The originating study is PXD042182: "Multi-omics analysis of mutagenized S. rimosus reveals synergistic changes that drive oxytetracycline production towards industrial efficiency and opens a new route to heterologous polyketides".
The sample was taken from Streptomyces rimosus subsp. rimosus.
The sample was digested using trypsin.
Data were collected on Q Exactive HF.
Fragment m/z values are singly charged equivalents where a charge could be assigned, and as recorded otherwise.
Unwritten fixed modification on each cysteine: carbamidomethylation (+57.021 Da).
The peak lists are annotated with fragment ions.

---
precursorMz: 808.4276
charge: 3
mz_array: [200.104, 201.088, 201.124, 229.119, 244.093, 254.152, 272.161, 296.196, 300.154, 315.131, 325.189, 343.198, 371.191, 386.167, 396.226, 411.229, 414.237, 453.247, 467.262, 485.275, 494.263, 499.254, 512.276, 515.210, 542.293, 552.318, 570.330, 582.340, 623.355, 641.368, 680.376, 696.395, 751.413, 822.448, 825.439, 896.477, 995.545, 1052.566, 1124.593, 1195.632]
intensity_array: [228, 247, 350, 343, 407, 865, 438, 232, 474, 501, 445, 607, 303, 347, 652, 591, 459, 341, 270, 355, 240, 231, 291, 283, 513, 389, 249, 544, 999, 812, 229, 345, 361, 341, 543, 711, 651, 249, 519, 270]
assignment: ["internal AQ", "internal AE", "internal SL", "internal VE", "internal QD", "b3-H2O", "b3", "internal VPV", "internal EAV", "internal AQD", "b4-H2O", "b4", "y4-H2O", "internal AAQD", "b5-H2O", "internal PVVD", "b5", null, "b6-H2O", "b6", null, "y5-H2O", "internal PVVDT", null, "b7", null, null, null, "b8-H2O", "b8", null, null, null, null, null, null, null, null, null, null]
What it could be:
* ASLAAAGVPVVDTLAEAVEAAQDIAA | 0.60
Measured neutral mass: 2422.261 Da